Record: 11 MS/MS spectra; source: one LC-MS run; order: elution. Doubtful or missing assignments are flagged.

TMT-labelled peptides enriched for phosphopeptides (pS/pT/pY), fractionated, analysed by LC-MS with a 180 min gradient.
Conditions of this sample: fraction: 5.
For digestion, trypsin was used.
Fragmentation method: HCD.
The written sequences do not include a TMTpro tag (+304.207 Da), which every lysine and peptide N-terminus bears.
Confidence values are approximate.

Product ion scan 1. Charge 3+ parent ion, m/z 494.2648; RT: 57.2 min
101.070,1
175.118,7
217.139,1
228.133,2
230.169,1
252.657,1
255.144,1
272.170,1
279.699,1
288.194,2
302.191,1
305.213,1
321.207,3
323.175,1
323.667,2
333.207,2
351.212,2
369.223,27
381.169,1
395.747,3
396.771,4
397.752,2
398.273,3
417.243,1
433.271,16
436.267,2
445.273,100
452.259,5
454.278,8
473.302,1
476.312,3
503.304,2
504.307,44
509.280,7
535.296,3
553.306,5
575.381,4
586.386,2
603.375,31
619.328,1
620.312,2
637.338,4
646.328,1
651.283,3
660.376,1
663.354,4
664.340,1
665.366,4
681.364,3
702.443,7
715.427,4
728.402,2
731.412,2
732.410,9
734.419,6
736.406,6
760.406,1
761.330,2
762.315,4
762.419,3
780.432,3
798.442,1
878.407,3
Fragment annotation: 101.070 immonium Q | 175.118 y1 | 228.133 int VQ | 255.144 y2-NH3 | 272.170 y2 | 305.213 intact tag | 351.212 y3-H2O | 369.223 y3 | 381.169 y6-H2O^2 | 433.271 b1 | 452.259 y4-H3PO4 | 476.312 a2 | 504.307 b2 | 553.306 y5-H3PO4 | 575.381 a3 | 603.375 b3 | 651.283 y5 | 681.364 y6-H3PO4 | 702.443 b4 | 761.330 y6-H2O | 762.315 y6-NH3 | 780.432 y7-H3PO4 | 878.407 y7
Peptide: QAVVQTT[+79.9663]PPR
Assignment confidence: fairly confident, 95%
Runners-up: none
Molecular formula: C55[13C]7H107N16[15N]2O21P
Mass error: -3.1 ppm
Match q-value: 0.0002

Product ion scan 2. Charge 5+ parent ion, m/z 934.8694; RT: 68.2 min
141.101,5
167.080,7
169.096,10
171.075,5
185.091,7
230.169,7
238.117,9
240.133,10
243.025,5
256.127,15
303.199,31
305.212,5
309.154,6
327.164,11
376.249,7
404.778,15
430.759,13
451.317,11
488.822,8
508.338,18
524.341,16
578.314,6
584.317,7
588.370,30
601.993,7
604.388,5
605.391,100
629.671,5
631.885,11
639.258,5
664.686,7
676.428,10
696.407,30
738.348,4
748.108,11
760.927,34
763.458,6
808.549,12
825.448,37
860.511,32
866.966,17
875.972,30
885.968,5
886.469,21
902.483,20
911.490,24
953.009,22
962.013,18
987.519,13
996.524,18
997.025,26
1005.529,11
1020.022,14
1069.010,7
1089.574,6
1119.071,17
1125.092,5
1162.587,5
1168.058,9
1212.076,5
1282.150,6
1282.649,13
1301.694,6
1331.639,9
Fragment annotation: 141.101 int PA-CO | 167.080 int SP-H2O | 169.096 int PA | 185.091 int SP | 238.117 int SPA-H2O | 240.133 int PAA | 256.127 int SPA | 303.199 y3^2 | 305.212 intact tag | 309.154 int TPQ-H2O | 327.164 int TPQ | 376.249 b1 | 404.778 b2^2 | 430.759 y6^2 | 451.317 y1 | 488.822 b4^2 | 508.338 y2 | 524.341 b5^2 | 588.370 b6^2 | 605.391 y3 | 631.885 b7^2 | 676.428 y4 | 696.407 b8^2 | 760.927 b9^2 | 763.458 y5 | 808.549 b2 | 825.448 b10^2 | 860.511 y6 | 866.966 b11-H2O^2 | 875.972 b11^2 | 902.483 b12-H2O^2 | 911.490 b12^2 | 953.009 b13-H2O^2 | 962.013 b13^2 | 996.524 b14-H2O^2 | 997.025 b14-NH3^2 | 1005.529 b14^2 | 1020.022 y17-H3PO4^2 | 1069.010 y17^2 | 1089.574 b16^2 | 1119.071 y19-H3PO4^2 | 1125.092 b17^2 | 1162.587 y20-H3PO4^2 | 1168.058 y19^2 | 1282.150 y23-H3PO4^2 | 1282.649 y23-H3PO4^2+i | 1301.694 y10
Peptide: AKPAAQSEEETATSPAASPTPQSAERS[+79.9663]PSQEPSAPGK
Assignment confidence: leaning, 75%
Runners-up: AKPAAQSEEETATSPAASPTPQS[+79.9663]AERSPSQEPSAPGK (doubtful, 15%)
The doubt is over which residue is modified.

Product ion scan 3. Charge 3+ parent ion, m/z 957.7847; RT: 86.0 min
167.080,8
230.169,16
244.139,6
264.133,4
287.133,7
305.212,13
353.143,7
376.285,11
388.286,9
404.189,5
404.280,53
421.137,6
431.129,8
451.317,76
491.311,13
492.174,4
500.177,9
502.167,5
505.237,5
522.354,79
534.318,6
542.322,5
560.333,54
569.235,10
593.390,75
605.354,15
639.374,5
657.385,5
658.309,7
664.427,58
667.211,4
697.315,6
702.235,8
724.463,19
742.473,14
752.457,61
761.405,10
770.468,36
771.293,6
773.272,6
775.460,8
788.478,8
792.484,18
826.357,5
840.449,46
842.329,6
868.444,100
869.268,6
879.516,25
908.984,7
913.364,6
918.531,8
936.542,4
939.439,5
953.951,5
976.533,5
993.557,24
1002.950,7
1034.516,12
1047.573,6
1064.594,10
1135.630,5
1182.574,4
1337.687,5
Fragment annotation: 287.133 int SQA | 305.212 intact tag | 376.285 a1 | 404.280 b1 | 421.137 int AM[+15.9949]SD | 451.317 y1 | 491.311 b2 | 522.354 y2 | 560.333 b3-H3PO4 | 593.390 y3 | 657.385 b4-H3PO4 | 658.309 b3 | 664.427 y4 | 667.211 int PS[+79.9663]PSAM[+15.9949] | 770.468 b5-H3PO4 | 775.460 y5-NH3 | 792.484 y5 | 840.449 a5 | 868.444 b5 | 879.516 y6 | 976.533 y7-NH3 | 993.557 y7 | 1034.516 b7-H3PO4 | 1047.573 y8-NH3 | 1064.594 y8 | 1135.630 y9 | 1337.687 y11
Peptide: VSS[+79.9663]PLPS[+79.9663]PSAM[+15.9949]SDAANSQAAAK
Assignment confidence: fairly confident, 90%
Runners-up: VSS[+79.9663]PLPSPS[+79.9663]AM[+15.9949]SDAANSQAAAK (doubtful, 5%)
The doubt is over which residue is modified.
Molecular formula: C102[13C]14H195N27[15N]4O46P2S
Mass error: -3.4 ppm

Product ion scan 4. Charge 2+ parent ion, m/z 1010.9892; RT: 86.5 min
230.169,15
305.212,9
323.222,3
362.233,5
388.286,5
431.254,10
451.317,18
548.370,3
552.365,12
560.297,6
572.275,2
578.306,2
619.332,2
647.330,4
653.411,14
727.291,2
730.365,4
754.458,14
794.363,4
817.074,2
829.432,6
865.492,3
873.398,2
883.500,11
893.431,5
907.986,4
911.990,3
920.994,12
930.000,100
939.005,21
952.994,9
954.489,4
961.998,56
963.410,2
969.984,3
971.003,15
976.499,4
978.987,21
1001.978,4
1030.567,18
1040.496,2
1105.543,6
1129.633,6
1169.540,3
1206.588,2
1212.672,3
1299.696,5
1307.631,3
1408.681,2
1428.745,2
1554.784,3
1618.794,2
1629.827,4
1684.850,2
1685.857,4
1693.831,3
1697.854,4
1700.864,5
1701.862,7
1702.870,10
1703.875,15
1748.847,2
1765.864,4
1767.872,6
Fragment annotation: 305.212 intact tag | 362.233 b1 | 431.254 b2-H3PO4 | 451.317 y1 | 552.365 y2 | 560.297 b3-H3PO4 | 647.330 b4-H3PO4 | 653.411 y3 | 727.291 b4-H2O | 754.458 y4 | 794.363 b5-H3PO4 | 865.492 y5-H2O | 883.500 y5 | 893.431 b6-H3PO4 | 961.998 prec-H3PO4^2 | 978.987 prec-CH4SO^2 | 1001.978 prec-H2O^2 | 1030.567 y6 | 1040.496 b7-H3PO4 | 1129.633 y7 | 1169.540 b8-H3PO4 | 1212.672 y8-CH4SO | 1299.696 y9-CH4SO | 1428.745 y10-CH4SO
Peptide: GS[+79.9663]ESM[+15.9949]VFETTTK
Assignment confidence: leaning, 70%
Runners-up: GSES[+79.9663]M[+15.9949]VFETTTK (doubtful, 25%)
The doubt is over which residue is modified.

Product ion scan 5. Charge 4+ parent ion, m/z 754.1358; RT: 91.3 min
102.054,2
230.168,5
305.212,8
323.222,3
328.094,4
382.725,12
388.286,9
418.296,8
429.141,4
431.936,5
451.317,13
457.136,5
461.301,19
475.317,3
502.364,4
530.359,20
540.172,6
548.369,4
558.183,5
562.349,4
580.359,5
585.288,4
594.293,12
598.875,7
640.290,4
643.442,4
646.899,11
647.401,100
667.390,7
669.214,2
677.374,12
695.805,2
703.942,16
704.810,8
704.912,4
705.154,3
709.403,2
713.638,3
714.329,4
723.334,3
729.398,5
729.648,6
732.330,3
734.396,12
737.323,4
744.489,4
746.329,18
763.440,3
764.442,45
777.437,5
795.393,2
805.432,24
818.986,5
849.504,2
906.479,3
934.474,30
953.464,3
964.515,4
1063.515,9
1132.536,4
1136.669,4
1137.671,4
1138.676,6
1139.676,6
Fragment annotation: 102.054 immonium E | 305.212 intact tag | 382.725 y4^2 | 418.296 b1 | 431.936 y6^3 | 451.317 y1 | 475.317 b2 | 502.364 int PK-CO | 530.359 int PK | 562.349 b3 | 580.359 y2 | 598.875 y5^2 | 643.442 int LPK | 647.401 y6^2 | 667.390 y3 | 677.374 b4 | 703.942 y7^2 | 734.396 b5 | 744.489 int TLPK | 764.442 y4 | 777.437 a6 | 805.432 b6 | 818.986 y9^2 | 906.479 a7 | 934.474 b7 | 1063.515 b8 | 1132.536 b9-H3PO4
Peptide: LGSDGAEES[+79.9663]M[+15.9949]ETLPKPSEK
Assignment confidence: confident, 98%
Runners-up: none
Molecular formula: C107[13C]21H213N24[15N]6O47PS
Mass error: -1.4 ppm
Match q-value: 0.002

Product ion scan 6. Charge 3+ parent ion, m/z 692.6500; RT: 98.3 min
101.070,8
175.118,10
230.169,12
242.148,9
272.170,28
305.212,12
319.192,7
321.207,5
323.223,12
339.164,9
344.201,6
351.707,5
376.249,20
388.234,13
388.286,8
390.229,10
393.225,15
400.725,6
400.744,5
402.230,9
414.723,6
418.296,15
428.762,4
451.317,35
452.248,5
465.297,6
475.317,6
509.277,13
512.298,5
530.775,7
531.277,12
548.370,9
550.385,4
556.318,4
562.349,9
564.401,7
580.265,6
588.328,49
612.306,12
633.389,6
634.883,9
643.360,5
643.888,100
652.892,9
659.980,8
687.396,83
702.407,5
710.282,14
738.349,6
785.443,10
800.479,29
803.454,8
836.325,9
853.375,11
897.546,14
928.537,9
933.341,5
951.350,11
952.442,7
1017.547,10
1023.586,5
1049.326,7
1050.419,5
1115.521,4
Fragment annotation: 101.070 immonium Q | 175.118 y1 | 272.170 y2 | 305.212 intact tag | 376.249 b1 | 588.328 b3 | 612.306 y6-H3PO4 | 687.396 b4 | 710.282 y6 | 800.479 b5 | 836.325 y8-H3PO4 | 928.537 b6 | 951.350 y9-H3PO4 | 1049.326 y9 | 1050.419 y10-H3PO4
Peptide: APDVLQVDGS[+79.9663]PSSS[+79.9663]PR
Assignment confidence: tentative, 60%
Runners-up: APDVLQVDGS[+79.9663]PSS[+79.9663]SPR (doubtful, 20%); APDVLQVDGS[+79.9663]PS[+79.9663]SSPR (doubtful, 15%)
The doubt is over which residue is modified.

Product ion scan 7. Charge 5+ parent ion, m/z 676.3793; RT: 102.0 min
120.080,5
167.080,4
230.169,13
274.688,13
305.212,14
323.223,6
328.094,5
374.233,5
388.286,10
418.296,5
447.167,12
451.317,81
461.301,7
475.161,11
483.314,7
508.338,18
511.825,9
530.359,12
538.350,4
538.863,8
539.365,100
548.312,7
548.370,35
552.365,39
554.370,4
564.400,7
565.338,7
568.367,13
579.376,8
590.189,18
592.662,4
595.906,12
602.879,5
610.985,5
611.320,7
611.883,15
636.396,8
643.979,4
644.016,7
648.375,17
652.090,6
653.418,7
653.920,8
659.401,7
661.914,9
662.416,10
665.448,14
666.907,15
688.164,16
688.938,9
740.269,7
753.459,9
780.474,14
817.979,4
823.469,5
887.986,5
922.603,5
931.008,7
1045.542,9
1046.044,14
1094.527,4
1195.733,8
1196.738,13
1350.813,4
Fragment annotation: 274.688 y2^2 | 305.212 intact tag | 418.296 b1 | 451.317 y1 | 475.161 int SEEE | 483.314 b3^2 | 511.825 b4^2 | 530.359 y2-H2O | 539.365 y4^2 | 548.370 y2 | 568.367 b5^2 | 595.906 y5^2 | 602.879 b6-H3PO4^2 | 653.418 y6^2 | 653.920 y6^2+i | 666.907 b7-H3PO4^2 | 688.938 y7^2 | 753.459 y8^2 | 817.979 y9^2 | 823.469 b10-H3PO4^2 | 887.986 b11-H3PO4^2 | 1045.542 b14-H3PO4^2 | 1046.044 b14-H3PO4^2+i | 1094.527 b14^2
Peptide: LKN[+0.9840]GLS[+79.9663]QPSEEEADIPKPK
Assignment confidence: fairly confident, 90%
Runners-up: none
Molecular formula: C122[13C]28H250N27[15N]8O48P
Mass error: -1.1 ppm

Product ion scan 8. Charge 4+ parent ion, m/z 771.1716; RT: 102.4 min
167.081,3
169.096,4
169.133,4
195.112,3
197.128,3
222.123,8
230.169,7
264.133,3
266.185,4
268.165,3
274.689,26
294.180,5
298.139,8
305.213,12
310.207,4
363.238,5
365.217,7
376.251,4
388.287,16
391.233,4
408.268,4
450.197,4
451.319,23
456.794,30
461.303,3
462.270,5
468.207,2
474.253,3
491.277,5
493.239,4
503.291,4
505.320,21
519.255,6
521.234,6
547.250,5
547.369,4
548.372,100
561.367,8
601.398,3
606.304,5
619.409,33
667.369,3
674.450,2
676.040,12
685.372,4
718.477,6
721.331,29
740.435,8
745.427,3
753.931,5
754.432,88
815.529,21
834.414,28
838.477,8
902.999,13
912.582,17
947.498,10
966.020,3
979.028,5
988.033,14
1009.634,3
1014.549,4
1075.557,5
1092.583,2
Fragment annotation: 169.096 int PA | 169.133 int PV-CO | 195.112 int PP | 197.128 int PV | 268.165 int PVA | 274.689 y2^2 | 294.180 int PPV | 298.139 int PAE | 305.213 intact tag | 310.207 y3^2 | 365.217 int PPVA | 376.251 b1 | 391.233 int PPPV | 408.268 y5^2 | 451.319 y1 | 456.794 y6^2 | 462.270 int PPPVA | 491.277 b2 | 505.320 y7^2 | 548.372 y2 | 561.367 int QK | 601.398 y3-H2O | 606.304 b3 | 619.409 y3 | 674.450 int IQK | 718.477 y4 | 721.331 b4 | 745.427 b8-H2O^2 | 754.432 b8^2 | 815.529 y5 | 834.414 b5 | 838.477 b10^2 | 902.999 b11^2 | 912.582 y6 | 947.498 b6 | 988.033 b13-H3PO4^2 | 1009.634 y7 | 1075.557 b7
Peptide: ADDDIIQKPAETS[+79.9663]PPPVAPK
Assignment confidence: leaning, 80%
Runners-up: ADDDIIQKPAET[+79.9663]SPPPVAPK (doubtful, 15%)
The doubt is over which residue is modified.

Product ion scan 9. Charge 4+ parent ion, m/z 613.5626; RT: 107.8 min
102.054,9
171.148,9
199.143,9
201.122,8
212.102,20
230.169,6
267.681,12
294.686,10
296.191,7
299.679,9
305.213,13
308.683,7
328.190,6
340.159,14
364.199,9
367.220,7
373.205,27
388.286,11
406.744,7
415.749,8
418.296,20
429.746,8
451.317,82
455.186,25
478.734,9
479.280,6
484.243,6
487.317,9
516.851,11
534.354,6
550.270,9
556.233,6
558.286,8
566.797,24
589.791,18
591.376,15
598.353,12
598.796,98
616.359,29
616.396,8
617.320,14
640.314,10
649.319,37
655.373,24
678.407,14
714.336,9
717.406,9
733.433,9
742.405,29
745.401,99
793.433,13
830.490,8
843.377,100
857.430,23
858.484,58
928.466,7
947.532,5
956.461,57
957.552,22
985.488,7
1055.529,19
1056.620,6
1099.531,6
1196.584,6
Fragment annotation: 102.054 immonium E | 171.148 int VV-CO | 199.143 int VV | 201.122 int VT | 212.102 int PN | 267.681 y2-CH4SO^2 | 296.191 y3-CH4SO^2 | 299.679 y2^2 | 305.213 intact tag | 328.190 y3^2 | 340.159 int PNQ | 418.296 b1 | 451.317 y1 | 455.186 int PNQD | 484.243 y6-H2O^2 | 487.317 b2-H3PO4 | 534.354 y2-CH4SO | 550.270 y7^2 | 566.797 y8-CH4SO^2 | 589.791 y8-H2O^2 | 591.376 y3-CH4SO | 598.353 y2 | 598.796 y8^2 | 616.359 b3-H3PO4 | 617.320 y9-CH4SO^2 | 640.314 y9-H2O^2 | 649.319 y9^2 | 655.373 y3 | 678.407 y4-CH4SO | 714.336 b3 | 742.405 y4 | 745.401 b4-H3PO4 | 793.433 y5-CH4SO | 843.377 b4 | 857.430 y5 | 858.484 b5-H3PO4 | 928.466 a5 | 956.461 b5 | 957.552 b6-H3PO4 | 985.488 y6 | 1055.529 b6 | 1056.620 b7-H3PO4 | 1099.531 y7 | 1196.584 y8
Peptide: LS[+79.9663]EEIVVTPNQDSGM[+15.9949]K
Assignment confidence: confident, 99%
Runners-up: none
Molecular formula: C89[13C]14H174N21[15N]4O38PS
Mass error: -2.0 ppm
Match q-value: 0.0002

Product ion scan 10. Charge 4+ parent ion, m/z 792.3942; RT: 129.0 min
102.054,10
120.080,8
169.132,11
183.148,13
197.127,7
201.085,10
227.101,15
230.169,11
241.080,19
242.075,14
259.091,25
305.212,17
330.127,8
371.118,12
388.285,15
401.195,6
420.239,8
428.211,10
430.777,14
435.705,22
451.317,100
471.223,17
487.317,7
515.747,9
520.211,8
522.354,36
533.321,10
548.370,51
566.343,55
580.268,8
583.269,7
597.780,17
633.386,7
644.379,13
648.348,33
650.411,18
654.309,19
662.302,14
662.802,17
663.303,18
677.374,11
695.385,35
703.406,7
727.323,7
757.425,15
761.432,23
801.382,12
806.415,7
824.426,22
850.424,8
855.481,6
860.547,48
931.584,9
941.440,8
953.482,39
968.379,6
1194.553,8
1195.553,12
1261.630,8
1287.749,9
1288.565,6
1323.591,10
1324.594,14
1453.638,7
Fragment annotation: 102.054 immonium E | 120.080 immonium F | 305.212 intact tag | 330.127 int AEE | 428.211 int PSTAA | 430.777 y5^2 | 451.317 y1 | 487.317 b2-H3PO4 | 522.354 y2 | 583.269 int PEPSTA | 633.386 y3-NH3 | 644.379 y10^2 | 650.411 y3 | 654.309 b3-H3PO4 | 757.425 y12^2 | 801.382 b4-H3PO4 | 855.481 y14^2 | 860.547 y5 | 931.584 y6 | 968.379 b5-H2O | 1287.749 y10 | 1288.565 b9-H3PO4
Peptide: T[+79.9663]VS[+79.9663]FSAAEEAPVPEPSTAAPLQAK
Assignment confidence: fairly confident, 95%
Runners-up: none
Molecular formula: C122[13C]14H220N28[15N]4O49P2
Mass error: -1.8 ppm
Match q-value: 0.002

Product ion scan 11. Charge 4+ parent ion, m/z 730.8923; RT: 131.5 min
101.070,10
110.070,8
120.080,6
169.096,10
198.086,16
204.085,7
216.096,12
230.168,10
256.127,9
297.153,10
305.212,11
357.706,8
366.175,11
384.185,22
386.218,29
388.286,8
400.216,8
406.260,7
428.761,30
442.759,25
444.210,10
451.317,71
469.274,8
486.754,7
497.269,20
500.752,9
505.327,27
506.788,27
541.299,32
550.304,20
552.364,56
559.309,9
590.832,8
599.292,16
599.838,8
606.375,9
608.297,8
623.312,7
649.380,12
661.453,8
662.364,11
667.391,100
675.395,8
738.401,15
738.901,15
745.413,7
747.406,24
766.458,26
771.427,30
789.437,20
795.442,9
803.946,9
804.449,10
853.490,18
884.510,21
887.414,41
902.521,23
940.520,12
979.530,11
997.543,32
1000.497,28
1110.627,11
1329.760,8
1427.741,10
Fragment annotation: 101.070 immonium Q | 169.096 int PA | 198.086 int QS-H2O | 216.096 int QS | 256.127 int PAS | 305.212 intact tag | 384.185 int PASQ | 400.216 int ASQL | 406.260 b1 | 451.317 y1 | 497.269 int PASQL | 505.327 b2 | 552.364 y2 | 606.375 b3 | 649.380 y3-H2O | 667.391 y3 | 675.395 b4-H3PO4 | 738.401 y12-H2O^2 | 738.901 y12-H2O^2+i | 747.406 y12^2 | 766.458 y4 | 789.437 b6-H3PO4 | 795.442 y13-NH3^2 | 803.946 y13^2 | 804.449 y13^2+i | 853.490 y5 | 887.414 b6 | 902.521 b7-H3PO4 | 940.520 y6 | 979.530 y7-H2O | 997.543 y7 | 1000.497 b7 | 1110.627 y8 | 1329.760 b11-H3PO4 | 1427.741 b11
Peptide: TVTS[+79.9663]GGIQSVLPASQLGSSVDTK
Assignment confidence: fairly confident, 95%
Runners-up: none
Molecular formula: C110[13C]14H213N28[15N]4O45P
Mass error: -1.7 ppm
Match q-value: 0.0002